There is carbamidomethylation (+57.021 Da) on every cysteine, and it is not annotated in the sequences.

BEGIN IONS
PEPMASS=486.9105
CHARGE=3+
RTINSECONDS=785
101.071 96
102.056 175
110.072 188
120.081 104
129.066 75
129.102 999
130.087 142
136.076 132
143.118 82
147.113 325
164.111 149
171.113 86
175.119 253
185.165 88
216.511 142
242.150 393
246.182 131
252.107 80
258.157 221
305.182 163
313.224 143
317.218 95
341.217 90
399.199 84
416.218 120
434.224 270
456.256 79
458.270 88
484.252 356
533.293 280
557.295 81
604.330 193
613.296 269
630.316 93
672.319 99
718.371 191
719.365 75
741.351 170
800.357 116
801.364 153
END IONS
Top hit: RTPEEQNAVEGTK (prob. 99%)
PTMs: none | Monoisotopic mass: 1457.7110 Da | Precursor error: -0.9 ppm | Matched intensity: 57% | Bonds covered: 9 of 12 | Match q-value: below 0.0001 | Neutral mass: 1457.710 Da | Residues the ladder does not order: R1-T2, P3-E4, G11-T12
Assignments:
101.071 immonium Q
102.056 immonium E
129.102 y1-H2O
130.087 y1-NH3
147.113 y1
258.157 b2
305.182 y3
416.218 y4-H2O
434.224 y4
456.256 a4
484.252 b4
533.293 y5
604.330 y6
613.296 b5
718.371 y7
741.351 b6

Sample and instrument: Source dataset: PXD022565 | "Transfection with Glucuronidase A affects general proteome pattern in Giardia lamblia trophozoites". Sample source (organism): Giardia duodenalis assemblage B. Experimental condition: strain: WBC6; material: trophozoites; genotype: wild type (untransfected); medium: modified TYI-S-33. Proteins were subjected to digestion with trypsin. Peptides were fragmented with HCD and the spectra were recorded on Q Exactive HF.